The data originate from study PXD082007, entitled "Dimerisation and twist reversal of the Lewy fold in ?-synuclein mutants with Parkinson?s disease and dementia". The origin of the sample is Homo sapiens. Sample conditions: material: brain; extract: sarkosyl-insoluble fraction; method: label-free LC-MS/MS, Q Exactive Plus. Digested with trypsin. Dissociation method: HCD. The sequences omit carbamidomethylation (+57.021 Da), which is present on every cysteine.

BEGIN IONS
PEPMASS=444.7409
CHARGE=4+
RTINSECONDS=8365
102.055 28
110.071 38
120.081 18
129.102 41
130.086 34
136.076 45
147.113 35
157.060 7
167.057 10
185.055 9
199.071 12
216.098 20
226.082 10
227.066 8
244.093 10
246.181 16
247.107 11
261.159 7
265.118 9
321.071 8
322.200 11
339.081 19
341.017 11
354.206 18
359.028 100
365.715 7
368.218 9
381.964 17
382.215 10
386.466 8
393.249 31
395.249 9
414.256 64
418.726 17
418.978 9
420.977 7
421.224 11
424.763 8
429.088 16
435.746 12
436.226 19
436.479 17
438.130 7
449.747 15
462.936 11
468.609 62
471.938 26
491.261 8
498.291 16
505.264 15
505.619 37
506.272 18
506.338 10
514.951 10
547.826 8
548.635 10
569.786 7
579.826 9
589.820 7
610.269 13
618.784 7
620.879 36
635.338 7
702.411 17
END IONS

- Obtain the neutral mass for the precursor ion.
  1774.934 Da, obtained as 4 × (m/z − 1.00728).

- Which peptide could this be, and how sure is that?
  #1 NEEYGLRLASHIFVK [99%]

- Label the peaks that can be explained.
  y11+++ 414.26
y12+++ 468.61
Imm-Y 136.08
y1-H2O 129.10
Imm-H 110.07
y11++ 620.88
y1 147.11
y1-NH3 130.09
y3 393.25
Imm-E 102.06
a2 216.10
Imm-F 120.08
y12++ 702.41
y2 246.18
y5++ 322.20
b2 244.09
y4 506.34
b2-H2O 226.08
y10+++ 395.25
b2-NH3 227.07
int(IF) 261.16
y6++ 365.72

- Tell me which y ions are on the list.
  y1, y2, y3, y4, y5, y6, y10, y11 and y12.

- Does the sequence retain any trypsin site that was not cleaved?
  Cleavage did not occur after R7; the total is 1.

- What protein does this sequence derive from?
  Tight junction protein 1 (TJP1, Q07157), residues 195 to 209.